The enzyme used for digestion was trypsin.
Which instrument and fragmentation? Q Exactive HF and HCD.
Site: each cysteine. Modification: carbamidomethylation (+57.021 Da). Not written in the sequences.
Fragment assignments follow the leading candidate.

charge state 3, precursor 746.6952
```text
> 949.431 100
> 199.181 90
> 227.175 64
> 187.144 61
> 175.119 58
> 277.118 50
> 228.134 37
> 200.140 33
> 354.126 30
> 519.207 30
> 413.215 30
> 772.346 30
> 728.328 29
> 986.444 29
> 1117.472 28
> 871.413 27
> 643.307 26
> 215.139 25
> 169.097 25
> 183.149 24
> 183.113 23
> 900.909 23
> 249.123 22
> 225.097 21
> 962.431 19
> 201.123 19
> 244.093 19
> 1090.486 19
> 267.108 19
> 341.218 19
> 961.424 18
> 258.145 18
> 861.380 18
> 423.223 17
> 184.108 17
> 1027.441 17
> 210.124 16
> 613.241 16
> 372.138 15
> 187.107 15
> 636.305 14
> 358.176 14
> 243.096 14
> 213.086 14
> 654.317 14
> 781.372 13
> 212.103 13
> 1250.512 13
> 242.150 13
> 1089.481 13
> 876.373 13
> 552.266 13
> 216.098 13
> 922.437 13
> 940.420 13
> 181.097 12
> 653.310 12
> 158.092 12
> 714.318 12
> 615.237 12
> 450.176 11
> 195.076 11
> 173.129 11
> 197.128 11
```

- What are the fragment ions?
  413.215: y3 +HEK
643.307: y5 +TE
772.346: y6 +E
871.413: y7 +V
986.444: y8 +D
1117.472: y9 +M
900.909: y15++
949.431: y16++ +P
227.175: b2 +LL
341.218: b3 +N
258.145: y2-H2O
940.420: y16-H2O++
199.181: a2
423.223: int(PPID)
552.266: int(PPIDE)

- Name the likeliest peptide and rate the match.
  LLNPPIDETQMDVETEHEK (very high, 99%)